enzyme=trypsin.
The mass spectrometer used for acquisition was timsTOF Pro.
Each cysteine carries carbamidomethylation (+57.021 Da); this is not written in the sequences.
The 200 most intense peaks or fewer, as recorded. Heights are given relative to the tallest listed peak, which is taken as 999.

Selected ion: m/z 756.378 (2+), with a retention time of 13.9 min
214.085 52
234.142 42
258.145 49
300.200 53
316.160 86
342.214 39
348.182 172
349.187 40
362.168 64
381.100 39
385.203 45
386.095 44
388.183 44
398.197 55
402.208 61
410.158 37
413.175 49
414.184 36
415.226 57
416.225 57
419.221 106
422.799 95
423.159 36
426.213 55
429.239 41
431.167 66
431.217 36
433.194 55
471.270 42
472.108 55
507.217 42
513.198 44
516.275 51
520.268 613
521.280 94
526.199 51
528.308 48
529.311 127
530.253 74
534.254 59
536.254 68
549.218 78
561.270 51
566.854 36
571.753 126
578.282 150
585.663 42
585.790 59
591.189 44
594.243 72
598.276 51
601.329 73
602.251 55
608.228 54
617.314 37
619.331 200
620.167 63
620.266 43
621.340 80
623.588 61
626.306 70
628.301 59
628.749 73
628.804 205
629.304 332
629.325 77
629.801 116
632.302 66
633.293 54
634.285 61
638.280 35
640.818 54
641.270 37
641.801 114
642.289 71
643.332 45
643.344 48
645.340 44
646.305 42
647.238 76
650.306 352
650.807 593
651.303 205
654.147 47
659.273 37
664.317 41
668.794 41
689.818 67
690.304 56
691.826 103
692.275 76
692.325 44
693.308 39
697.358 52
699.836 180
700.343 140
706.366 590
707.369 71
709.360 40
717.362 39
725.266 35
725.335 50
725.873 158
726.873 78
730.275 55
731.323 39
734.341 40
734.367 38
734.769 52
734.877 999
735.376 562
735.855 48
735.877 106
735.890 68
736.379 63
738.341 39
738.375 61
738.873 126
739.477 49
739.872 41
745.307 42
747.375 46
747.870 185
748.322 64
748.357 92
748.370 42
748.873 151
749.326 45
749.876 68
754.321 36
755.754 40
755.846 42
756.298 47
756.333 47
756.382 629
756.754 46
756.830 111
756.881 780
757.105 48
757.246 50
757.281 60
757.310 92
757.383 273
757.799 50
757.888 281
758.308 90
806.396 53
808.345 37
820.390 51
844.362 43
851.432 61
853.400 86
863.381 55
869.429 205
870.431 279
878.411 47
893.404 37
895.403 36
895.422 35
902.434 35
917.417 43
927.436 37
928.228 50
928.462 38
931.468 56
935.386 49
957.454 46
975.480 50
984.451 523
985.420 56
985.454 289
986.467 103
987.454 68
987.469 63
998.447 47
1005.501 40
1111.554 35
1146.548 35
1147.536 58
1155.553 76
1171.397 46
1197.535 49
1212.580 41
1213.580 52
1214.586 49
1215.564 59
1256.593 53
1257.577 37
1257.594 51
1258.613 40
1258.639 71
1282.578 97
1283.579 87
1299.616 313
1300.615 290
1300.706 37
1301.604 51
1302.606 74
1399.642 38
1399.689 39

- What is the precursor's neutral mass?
  With 1.00728 as the proton mass, (m/z − 1.00728) × 2 = 1510.741 Da.

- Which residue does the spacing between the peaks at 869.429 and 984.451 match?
  The distance between the peaks is 115.022, which fits the residue mass of aspartate (D), 115.027.

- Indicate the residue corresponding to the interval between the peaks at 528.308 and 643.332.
  The gap comes to 115.024. The residue that fits is aspartate (D), residue mass 115.027.

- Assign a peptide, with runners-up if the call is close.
  * IVSGK[+43.0058]DYSVTANSK	fairly confident, 90%

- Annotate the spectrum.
  precursor 2+ isotope	756.881
precursor 2+	756.382
y5	520.268
y7	706.366
y9	984.451
y12 2+	650.306
y12	1299.616
y12 isotope	1300.615
y9 isotope	985.454
y8	869.429
y6	619.331
precursor-NH3 2+	747.870
y13 2+	699.836
y3	348.182
y10 2+	578.282
y13 2+ isotope	700.343
y4	419.221
y12-NH3	1282.578
y12-NH3 isotope	1283.579
internal-SGK[+43.0058]	316.160
y10	1155.553
y6-H2O	601.329
y7 isotope	707.369
b6-NH3	626.306
internal-VSGK[+43.0058]	415.226
y8-H2O 2+	426.213
b7	806.396
y11 isotope	1213.580
y11-NH3 2+	598.276
y11 2nd isotope	1214.586
b5	528.308
precursor-H2O 2+	747.375
b6	643.332
y2	234.142
internal-GK[+43.0058]DY	507.217
precursor-NH3 2+ isotope	748.370
y11	1212.580
y3 isotope	349.187

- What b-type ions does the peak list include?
  b5, b6 and b7.

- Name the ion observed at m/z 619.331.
  What appears at m/z 619.331 is y6, namely the last 6 residues (VTANSK), charge 1+.

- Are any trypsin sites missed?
  There are none.